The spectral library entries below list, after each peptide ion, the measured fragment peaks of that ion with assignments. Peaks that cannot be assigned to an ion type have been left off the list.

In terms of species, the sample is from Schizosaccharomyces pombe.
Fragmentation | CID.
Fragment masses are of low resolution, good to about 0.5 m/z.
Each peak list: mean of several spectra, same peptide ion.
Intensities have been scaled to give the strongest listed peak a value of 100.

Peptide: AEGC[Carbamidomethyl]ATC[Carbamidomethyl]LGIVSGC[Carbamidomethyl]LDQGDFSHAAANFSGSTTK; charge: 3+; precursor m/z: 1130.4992
580.50 15 y6
841.50 17 y8
920.90 18 y18(2+)
977.50 19 y19(2+)
983.60 15 y10
1015.50 19 b10-H2O
1054.70 15 y11
1064.10 50 y31(3+)
1086.00 66 y21(2+)
1179.20 95 y23(2+)
1235.70 29 y24(2+)
1264.30 100 y25(2+)
1278.40 13 y13
1311.70 12 y26-H2O(2+)
1320.80 28 y26(2+)
1400.90 68 y27(2+)
1451.10 39 y28(2+)
1486.60 32 y29(2+)
1595.10 18 y31(2+)
1725.70 14 y17
ID confidence: 0.99

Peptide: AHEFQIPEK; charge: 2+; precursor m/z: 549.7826
209.10 38 b2
320.30 9 b3-H2O
338.20 20 b3
373.30 50 y3
374.30 11 y3 13C
485.30 8 b4
486.30 13 y4
514.30 70 y8(2+)
613.40 16 b5
708.40 6 b6-H2O
726.40 52 b6
727.40 17 b6 13C
744.40 5 y6-NH3
761.50 50 y6
762.50 16 y6 13C
872.60 8 y7-H2O
890.50 100 y7
891.60 37 y7 13C
952.50 6 b8
ID confidence: 0.99

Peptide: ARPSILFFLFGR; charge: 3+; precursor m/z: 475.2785
232.10 11 y2
320.00 34 b6(2+)
379.30 85 y3
380.30 6 y3 13C
393.40 74 b7(2+)
492.30 43 y4
493.40 11 y4 13C
523.20 100 b9(2+)
596.90 25 b10(2+)
598.90 7 y10(2+)
638.40 26 b6
639.40 33 y5
640.40 9 y5 13C
785.50 13 b7
786.60 22 y6
ID confidence: 0.99